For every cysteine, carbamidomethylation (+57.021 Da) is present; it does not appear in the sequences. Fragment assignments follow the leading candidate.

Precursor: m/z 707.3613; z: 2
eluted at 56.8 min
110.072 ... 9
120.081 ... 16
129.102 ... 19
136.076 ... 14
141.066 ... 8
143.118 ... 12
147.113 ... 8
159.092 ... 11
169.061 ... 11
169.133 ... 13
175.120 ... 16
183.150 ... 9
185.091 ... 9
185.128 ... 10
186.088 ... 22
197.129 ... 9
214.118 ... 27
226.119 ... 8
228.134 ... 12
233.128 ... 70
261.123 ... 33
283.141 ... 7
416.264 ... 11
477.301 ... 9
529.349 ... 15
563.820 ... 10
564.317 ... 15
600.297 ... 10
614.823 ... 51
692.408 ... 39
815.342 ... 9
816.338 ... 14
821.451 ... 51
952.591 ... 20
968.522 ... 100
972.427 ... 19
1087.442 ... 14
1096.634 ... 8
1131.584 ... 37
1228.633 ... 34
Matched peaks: imm(F) at 120.081; imm(Y) at 136.076; b2-NH3 at 169.061; y1 at 175.120; b2 at 186.088; PY-CO internal at 233.128; PY internal at 261.123; b3 at 283.141; y3 at 416.264; y4 at 529.349; y9²⁺ at 614.823; y5 at 692.408; y6 at 821.451; y7 at 968.522; y8 at 1131.584; y9 at 1228.633
Interpretation: ANPYFEYLQIR (99%)
Mods: none
Protein's organism: Homo sapiens
Precursor neutral mass: 1412.708 Da
Order taken from the database: A1-N2, Q9-I10

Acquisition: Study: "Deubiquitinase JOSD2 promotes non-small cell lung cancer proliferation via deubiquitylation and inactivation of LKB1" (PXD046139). The sample material stems from Homo sapiens. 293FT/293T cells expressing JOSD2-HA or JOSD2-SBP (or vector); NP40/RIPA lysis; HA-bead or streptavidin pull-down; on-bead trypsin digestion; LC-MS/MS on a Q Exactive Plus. Sample conditions: material: cell lysate affinity pull-down. Digested with trypsin. Setup: Q Exactive Plus, HCD.